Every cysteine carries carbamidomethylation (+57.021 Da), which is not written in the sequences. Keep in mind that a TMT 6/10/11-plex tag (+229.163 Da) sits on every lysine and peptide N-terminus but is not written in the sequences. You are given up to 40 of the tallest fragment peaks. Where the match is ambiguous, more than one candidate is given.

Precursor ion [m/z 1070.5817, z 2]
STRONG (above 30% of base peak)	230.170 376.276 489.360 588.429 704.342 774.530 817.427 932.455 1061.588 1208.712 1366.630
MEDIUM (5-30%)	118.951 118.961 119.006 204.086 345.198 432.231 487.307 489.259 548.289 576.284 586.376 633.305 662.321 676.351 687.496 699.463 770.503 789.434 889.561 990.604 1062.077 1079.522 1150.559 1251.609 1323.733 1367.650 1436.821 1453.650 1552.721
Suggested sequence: DSGSGAIDFATDSVVLK
Match confidence: 0.99
Mass error: +1.1 ppm | Matched intensity: 81% | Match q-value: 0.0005 | Protein match: Uncharacterized protein (CHLRE_09g406600v5, A8J7S1) | Position in protein: 138-154 | Taxon: Chlamydomonas reinhardtii | Precursor neutral mass: 2139.149 Da | Order not shown by the fragments: G3-S4
Assignments: 376.276 = y1, 489.360 = y2, 588.429 = y3, 687.496 = y4, 774.530 = y5, 889.561 = y6, 990.604 = y7, 1208.712 = y9, 1323.733 = y10, 1436.821 = y11, 345.198 = b1, 432.231 = b2, 576.284 = b4, 633.305 = b5, 704.342 = b6, 817.427 = b7, 932.455 = b8, 1079.522 = b9, 1150.559 = b10, 1251.609 = b11, 1366.630 = b12, 1552.721 = b14, 548.289 = a4, 676.351 = a6, 789.434 = a7, 1062.077 = p-17^2+, 230.170 = whole tag

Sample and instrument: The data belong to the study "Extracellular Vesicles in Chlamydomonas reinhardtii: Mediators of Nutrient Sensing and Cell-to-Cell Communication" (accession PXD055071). The sample derives from Chlamydomonas reinhardtii. The sample: material: extracellular vesicles from culture medium. Digest: trypsin. MS/MS on Orbitrap Fusion, fragmentation by HCD.